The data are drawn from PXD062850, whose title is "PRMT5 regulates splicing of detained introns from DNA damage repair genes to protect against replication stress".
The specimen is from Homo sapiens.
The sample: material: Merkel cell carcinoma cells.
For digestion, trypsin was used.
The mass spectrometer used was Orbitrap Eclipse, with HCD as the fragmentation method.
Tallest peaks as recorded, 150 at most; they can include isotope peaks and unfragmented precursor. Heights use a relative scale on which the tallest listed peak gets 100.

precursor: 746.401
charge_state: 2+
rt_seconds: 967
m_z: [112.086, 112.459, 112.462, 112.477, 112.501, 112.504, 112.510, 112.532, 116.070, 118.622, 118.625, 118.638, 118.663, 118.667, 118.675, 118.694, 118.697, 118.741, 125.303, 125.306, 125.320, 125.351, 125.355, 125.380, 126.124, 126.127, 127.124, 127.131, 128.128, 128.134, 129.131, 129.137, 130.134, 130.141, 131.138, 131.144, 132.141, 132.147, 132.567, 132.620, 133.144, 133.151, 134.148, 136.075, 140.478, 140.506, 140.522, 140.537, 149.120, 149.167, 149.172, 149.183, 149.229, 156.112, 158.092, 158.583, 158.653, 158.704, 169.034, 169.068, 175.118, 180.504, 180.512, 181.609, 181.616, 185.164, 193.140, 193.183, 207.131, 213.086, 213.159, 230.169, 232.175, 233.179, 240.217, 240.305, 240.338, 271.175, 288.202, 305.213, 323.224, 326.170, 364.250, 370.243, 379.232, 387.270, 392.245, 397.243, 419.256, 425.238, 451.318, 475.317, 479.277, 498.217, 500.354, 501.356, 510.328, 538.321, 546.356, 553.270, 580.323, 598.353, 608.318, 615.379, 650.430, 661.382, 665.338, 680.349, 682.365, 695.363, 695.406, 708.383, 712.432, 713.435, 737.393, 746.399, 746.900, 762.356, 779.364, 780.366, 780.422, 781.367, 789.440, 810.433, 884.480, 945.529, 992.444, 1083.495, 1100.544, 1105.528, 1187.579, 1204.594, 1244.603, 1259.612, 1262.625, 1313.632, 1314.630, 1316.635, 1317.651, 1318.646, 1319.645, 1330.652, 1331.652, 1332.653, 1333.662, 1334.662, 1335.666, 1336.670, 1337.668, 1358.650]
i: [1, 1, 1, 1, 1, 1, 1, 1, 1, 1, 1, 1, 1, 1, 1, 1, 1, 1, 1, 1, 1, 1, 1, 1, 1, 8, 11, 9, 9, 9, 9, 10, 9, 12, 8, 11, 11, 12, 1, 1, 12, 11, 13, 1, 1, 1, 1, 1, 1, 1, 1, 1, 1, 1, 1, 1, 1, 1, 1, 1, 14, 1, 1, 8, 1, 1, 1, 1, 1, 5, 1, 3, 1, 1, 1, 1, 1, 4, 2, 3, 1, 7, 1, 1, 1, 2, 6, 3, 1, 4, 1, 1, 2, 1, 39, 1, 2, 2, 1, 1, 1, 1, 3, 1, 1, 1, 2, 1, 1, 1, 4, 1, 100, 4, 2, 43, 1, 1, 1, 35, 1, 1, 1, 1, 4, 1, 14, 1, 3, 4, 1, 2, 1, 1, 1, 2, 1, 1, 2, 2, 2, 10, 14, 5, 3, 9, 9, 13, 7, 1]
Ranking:
1) [+304.2071]-SSEGDPDLVLR [0.99]
Modified residues: a TMTpro tag on the N-terminus; Molecular formula: C57[13C]7H107N15[15N]2O23; Intensity explained: 77%; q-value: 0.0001; From protein: Probable ATP-dependent RNA helicase DHX35 (DHX35, Q9H5Z1); Location: 598-608
Fragment matches:
  175.118 y1 +R
  288.202 y2 +L
  387.270 y3 +V
  500.354 y4 +L
  615.379 y5 +D
  712.432 y6 +P
  884.480 y8 +GD
  1100.544 y10 +SE
  392.245 b1 +[+304.2071]-S
  479.277 b2 +S
  608.318 b3 +E
  665.338 b4 +G
  780.366 b5 +D
  992.444 b7 +PD
  1105.528 b8 +L
  1204.594 b9 +V
  158.092 y1-NH3
  271.175 y2-NH3
  370.243 y3-NH3
  598.353 y5-NH3
  695.406 y6-NH3
  810.433 y7-NH3
  762.356 b5-H2O
  364.250 a1
  580.323 a3
  737.393 parent-H2O^2+
  746.399 parent^2+
  185.164 internal LV-CO
  213.086 internal DP
  213.159 internal LV
  326.170 internal PDL
  425.238 internal PDLV
  538.321 internal PDLVL
  112.086 imm. R-NH3
  305.213 tag ion
  126.124 reporter
  126.127 reporter
  127.124 reporter
  127.131 reporter
  128.128 reporter
  128.134 reporter
  129.131 reporter
  129.137 reporter
  130.134 reporter
  130.141 reporter
  131.138 reporter
  131.144 reporter
  132.141 reporter
  132.147 reporter
  133.144 reporter
  133.151 reporter
  134.148 reporter
  501.356 y4 isotope
  713.435 y6 isotope
  746.900 parent^2+ isotope
  781.367 b5 isotope